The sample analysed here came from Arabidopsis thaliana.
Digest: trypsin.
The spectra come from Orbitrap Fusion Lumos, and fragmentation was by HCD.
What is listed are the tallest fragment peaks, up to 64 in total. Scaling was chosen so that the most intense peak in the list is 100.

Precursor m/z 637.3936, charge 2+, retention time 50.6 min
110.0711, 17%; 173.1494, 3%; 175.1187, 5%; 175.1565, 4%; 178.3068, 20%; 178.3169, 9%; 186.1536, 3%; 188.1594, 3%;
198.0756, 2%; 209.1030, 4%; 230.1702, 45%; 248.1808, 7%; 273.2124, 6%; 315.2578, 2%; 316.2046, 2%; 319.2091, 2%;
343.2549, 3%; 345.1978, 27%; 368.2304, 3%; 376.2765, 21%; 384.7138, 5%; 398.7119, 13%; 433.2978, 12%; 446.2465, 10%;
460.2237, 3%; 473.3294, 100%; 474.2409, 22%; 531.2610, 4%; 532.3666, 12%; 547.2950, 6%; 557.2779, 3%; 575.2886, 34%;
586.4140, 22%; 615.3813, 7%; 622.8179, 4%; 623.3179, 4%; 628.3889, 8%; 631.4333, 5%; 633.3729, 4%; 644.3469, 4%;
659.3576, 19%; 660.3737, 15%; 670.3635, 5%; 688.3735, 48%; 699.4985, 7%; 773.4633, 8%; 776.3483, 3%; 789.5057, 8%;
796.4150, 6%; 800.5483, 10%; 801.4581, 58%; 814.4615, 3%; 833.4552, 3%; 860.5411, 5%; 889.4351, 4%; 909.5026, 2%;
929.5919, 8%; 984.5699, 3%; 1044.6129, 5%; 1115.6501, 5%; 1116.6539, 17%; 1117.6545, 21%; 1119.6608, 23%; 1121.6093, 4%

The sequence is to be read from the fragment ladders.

Converting the precursor at m/z 637.3936 (2+) to neutral mass gives 1272.773 Da.

y series, reading in from the C-terminus, initial value water plus a proton (19.018):
y1 376.2765: +357.2587 = K(+229.16)
y2 473.3294: +97.0529 = P
y3 586.4140: +113.0846 = L/I
y4 699.4985: +113.0845 = L/I
y5 800.5483: +101.0498 = T
y6 929.5919: +129.0436 = E
The whole peptide (MH+) lies 344.19 above the last y ion, matching D with the terminal +229.16

Beginning at a proton (1.007), read the b ions from the N-terminus:
b1 345.1978: +344.1905 = D with the terminal +229.16
b2 474.2409: +129.0431 = E
b3 575.2886: +101.0477 = T
b4 688.3735: +113.0849 = L/I
b5 801.4581: +113.0846 = L/I
From the final b ion to the full peptide (MH+, water subtracted): 454.31 = a gap (could be K(+229.16) + P, in either order)

Answer: the peptide is [TMT6plex]-DETILPK[TMT6plex], with calculated mass 1272.769 Da. Telling L from I takes more than these masses.

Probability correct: 0.99
Fragment annotation: 230.1702: cleaved tag; 345.1978: b1; 376.2765: y1; 446.2465: a2; 473.3294: y2; 474.2409: b2; 547.2950: a3; 557.2779: b3-H2O; 575.2886: b3; 586.4140: y3; 628.3889: prec-H2O++; 660.3737: a4; 670.3635: b4-H2O; 688.3735: b4; 699.4985: y4; 773.4633: a5; 800.5483: y5; 801.4581: b5; 929.5919: y6